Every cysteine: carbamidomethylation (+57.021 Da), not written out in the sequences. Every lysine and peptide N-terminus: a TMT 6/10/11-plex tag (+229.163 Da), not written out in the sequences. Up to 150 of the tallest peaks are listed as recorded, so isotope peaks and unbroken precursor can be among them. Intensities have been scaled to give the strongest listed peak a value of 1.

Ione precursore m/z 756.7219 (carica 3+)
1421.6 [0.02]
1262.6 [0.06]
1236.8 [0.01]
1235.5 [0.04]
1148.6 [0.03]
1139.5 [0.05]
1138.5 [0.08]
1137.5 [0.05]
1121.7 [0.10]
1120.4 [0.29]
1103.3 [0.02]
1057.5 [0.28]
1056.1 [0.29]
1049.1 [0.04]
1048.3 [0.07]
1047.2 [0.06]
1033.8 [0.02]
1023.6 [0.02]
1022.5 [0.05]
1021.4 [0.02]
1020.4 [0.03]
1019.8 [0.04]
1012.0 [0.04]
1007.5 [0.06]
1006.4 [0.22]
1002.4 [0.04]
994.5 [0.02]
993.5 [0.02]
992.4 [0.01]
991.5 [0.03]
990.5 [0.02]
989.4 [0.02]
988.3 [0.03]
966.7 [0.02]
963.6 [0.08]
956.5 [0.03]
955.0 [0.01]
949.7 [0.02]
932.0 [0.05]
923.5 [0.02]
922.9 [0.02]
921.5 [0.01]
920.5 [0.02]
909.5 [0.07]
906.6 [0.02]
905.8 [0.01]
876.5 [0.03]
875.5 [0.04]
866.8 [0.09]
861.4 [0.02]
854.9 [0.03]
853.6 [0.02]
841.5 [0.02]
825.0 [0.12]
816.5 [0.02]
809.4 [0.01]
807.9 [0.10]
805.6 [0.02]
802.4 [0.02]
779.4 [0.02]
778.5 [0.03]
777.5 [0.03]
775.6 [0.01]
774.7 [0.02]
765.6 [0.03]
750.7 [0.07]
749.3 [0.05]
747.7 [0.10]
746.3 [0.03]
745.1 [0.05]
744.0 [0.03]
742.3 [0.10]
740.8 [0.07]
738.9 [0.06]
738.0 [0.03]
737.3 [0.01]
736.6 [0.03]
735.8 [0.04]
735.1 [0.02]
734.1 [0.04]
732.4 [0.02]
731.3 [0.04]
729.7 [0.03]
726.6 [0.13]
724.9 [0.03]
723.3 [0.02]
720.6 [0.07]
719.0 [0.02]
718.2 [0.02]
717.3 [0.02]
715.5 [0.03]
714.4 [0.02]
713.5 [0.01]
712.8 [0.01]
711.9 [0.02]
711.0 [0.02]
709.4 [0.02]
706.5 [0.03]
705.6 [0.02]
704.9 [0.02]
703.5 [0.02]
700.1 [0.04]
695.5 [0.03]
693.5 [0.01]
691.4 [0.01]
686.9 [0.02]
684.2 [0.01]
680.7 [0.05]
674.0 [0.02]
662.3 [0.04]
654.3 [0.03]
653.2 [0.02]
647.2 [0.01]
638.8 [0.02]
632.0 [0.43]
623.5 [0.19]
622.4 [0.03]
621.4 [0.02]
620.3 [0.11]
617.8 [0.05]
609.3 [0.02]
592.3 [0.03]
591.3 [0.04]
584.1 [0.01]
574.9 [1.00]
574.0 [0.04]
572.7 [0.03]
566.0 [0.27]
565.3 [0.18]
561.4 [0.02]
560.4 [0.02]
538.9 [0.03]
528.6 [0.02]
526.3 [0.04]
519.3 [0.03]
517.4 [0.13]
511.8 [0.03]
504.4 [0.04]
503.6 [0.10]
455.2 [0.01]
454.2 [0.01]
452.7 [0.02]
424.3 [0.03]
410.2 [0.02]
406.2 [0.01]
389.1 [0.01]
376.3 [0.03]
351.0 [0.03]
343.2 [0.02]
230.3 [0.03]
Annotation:
503.6 y8^2+
517.4 b5^2+
519.3 y4
566.0 b6-H2O^2+
574.9 b6^2+
620.3 y5
621.4 y5 isotope
632.0 b7^2+
749.3 y6
825.0 b10^2+
909.5 y7
963.6 y14^2+
1006.4 y8
1007.5 y8 isotope
1120.4 y9
1148.6 b6
1235.5 y10
Putative IDs:
  LKFGEDNPCETLCAR (confidence 99%)
Modified residues: only the fixed ones | Explained intensity: 38% | Cleavages seen: 8 of 14 | Neutral mass: 2267.144 Da | Order taken from the database: K2-E5, L12-R15

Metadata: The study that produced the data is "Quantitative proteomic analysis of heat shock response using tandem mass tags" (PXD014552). Sample origin: Saccharomyces cerevisiae. Sample conditions: run type: fraction series; method: TMT 2-plex, multinotch SPS-MS3, Orbitrap Fusion; fraction: super-fraction 7. Expect fragment mass errors of up to 0.5 m/z.